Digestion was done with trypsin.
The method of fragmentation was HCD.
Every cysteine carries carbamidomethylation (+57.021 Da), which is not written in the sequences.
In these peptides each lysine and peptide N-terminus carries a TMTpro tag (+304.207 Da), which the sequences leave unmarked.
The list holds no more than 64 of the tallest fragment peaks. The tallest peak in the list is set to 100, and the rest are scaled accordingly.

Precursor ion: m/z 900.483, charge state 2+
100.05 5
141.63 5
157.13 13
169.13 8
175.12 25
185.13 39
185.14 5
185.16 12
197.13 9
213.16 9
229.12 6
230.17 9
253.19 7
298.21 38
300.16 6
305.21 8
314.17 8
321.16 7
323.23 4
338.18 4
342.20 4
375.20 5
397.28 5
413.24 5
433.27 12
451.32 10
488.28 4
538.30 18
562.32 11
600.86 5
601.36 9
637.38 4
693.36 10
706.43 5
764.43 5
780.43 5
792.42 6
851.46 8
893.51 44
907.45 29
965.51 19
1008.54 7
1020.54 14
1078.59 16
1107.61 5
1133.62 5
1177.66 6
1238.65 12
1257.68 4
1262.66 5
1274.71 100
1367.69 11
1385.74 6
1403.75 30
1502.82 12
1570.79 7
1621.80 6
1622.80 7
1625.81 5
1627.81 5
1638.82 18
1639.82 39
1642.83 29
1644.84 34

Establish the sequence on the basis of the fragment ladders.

Precursor m/z = 900.483, charge = 2+, neutral mass = 1798.951 Da.

Starting from water plus a proton (19.018), the y series reads from the C-terminus:
y1 175.12: +156.10 = R
y2 338.18: +163.06 = Y
y4 538.30: +200.12 = a gap that may be L/I + S, or T + V (this step gives no order)
y6 780.43: +242.13 = a gap that may be E + L/I (this step gives no order)
y7 893.51: +113.08 = L/I
y8 1008.54: +115.03 = D
y9 1107.61: +99.07 = V
y10 1238.65: +131.04 = M
y11 1367.69: +129.04 = E
Last y ion to MH+: 432.27 = Q with the terminal +304.21

Reading from the N-terminal end, the b series starts at a proton (1.007):
b1 433.27: +432.26 = Q with the terminal +304.21
b2 562.32: +129.05 = E
b3 693.36: +131.04 = M
b4 792.42: +99.06 = V
b5 907.45: +115.03 = D
b6 1020.54: +113.09 = L/I
b7 1133.62: +113.08 = L/I
b8 1262.66: +129.04 = E

Combined: QEMVDLLE{200.12}YR. These steps give only the mass of each gap. L = Leu or Ile.

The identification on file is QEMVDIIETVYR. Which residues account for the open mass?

200.12 = TV (calculated 200.116)
Total: 1798.946 Da calculated, 1798.951 Da from the precursor.

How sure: 99%
Matched peaks: 175.12: y1; 305.21: whole tag; 321.16: y2-NH3; 338.18: y2; 342.20: internal DII; 433.27: b1; 538.30: y4; 562.32: b2; 693.36: b3; 764.43: a4; 780.43: y6; 792.42: b4; 893.51: y7; 907.45: b5; 1008.54: y8; 1020.54: b6; 1107.61: y9; 1133.62: b7; 1238.65: y10; 1262.66: b8; 1367.69: y11